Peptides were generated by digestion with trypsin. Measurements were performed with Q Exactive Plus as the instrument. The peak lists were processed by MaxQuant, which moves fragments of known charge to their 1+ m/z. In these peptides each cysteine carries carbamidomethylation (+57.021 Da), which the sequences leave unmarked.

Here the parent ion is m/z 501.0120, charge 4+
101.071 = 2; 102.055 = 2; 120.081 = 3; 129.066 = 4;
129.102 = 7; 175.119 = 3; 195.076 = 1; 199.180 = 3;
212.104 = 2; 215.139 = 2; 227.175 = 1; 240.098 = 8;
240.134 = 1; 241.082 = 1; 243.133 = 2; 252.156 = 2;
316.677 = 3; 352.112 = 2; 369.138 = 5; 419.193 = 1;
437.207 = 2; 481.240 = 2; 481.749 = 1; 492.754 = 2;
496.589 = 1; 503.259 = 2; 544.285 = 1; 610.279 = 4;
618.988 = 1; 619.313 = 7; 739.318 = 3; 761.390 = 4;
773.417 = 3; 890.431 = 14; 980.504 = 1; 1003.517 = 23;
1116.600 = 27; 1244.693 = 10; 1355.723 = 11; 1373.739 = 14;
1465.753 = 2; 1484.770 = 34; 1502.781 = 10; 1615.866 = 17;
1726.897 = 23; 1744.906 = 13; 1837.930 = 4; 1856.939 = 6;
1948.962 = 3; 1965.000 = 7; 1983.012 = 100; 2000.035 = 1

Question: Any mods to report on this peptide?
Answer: No modification to report.

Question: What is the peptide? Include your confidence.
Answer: QQEIEEKLIEEETARR (99%)

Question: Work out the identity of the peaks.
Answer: 175.119 [y1 +R]; 252.156 [y4++ +TAR]; 316.677 [y5++ +E]; 761.390 [y6 +E]; 890.431 [y7 +E]; 1003.517 [y8 +I]; 1116.600 [y9 +L]; 1244.693 [y10 +K]; 1373.739 [y11 +E]; 1502.781 [y12 +E]; 1615.866 [y13 +I]; 1744.906 [y14 +E]; 437.207 [y7-NH3++]; 1355.723 [y11-H2O]; 1484.770 [y12-H2O]; 1726.897 [y14-H2O]; 240.098 [b2-NH3]; 369.138 [b3-NH3]; 481.240 [b4-H2O]; 610.279 [b5-H2O]; 739.318 [b6-H2O]; 980.504 [b8-H2O]; 101.071 [a1]; 199.180 [LI-CO internal]; 215.139 [EI-CO internal]; 227.175 [LI internal]; 243.133 [EI internal]; 102.055 [imm(E)]

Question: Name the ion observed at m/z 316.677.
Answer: Identity of m/z 316.677: y5++ - the last 5 residues (ETARR), charge 2+.

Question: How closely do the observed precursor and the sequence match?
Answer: Error in ppm: +0.7 (calculated m/z 501.0116).

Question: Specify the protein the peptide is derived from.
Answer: Arginine and glutamate-rich protein 1 (ARGLU1, Q9NWB6), residues 118 to 133.

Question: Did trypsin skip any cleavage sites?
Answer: Missed cleavage count: 2; located after K7 and R15.